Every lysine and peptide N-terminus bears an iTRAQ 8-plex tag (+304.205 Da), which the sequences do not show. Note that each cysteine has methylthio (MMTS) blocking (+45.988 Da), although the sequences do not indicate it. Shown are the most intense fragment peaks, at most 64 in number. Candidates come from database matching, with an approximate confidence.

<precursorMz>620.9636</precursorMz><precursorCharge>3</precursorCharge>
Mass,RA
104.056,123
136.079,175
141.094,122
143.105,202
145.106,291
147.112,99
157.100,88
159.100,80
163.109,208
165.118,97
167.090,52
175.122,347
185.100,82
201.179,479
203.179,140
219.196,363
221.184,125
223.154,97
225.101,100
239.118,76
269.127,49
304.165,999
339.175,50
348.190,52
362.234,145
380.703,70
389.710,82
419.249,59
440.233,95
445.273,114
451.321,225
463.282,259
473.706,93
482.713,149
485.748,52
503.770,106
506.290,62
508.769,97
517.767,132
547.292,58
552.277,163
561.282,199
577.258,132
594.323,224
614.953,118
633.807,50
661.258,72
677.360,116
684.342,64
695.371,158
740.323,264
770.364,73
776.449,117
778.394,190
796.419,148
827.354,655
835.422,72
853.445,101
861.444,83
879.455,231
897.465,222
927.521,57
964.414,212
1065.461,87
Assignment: GTMTTTHSYTGDQ(deam)R (prob. 99%)
Modifications: deamidation on Q13
Formula: C69[13C]7H121N22[15N]O29S
Theoretical neutral mass: 1859.8626 Da
Share of listed intensity explained: 52%
Bond coverage: 11 of 13
Precursor neutral mass: 1859.869 Da
Fragment ions: 304.165 y2, 827.354 y7, 175.122 y1, 740.323 y6, 463.282 b2, 879.455 b6-H2O, 594.323 b3, 897.465 b6, 964.414 y8, 561.282 b8 2+, 552.277 b8-H2O 2+, 695.371 b4, 482.713 y8 2+, 796.419 b5, 362.234 b1, 577.258 y5, 517.767 b7 2+, 614.953 precursor-H2O 3+, 677.360 b4-H2O, 445.273 b2-H2O, 473.706 y8-H2O 2+, 1065.461 y9, 770.364 b12-H2O 2+, 633.807 b9-H2O 2+

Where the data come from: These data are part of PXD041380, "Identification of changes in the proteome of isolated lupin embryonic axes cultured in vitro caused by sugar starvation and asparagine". Species in the dataset: Lupinus albus and Lupinus mutabilis. Sample details: material: embryonic axes; time: 96 h in vitro culture; medium: Heller medium. The proteins were cleaved with trypsin. Mass spectrometer: Q Exactive.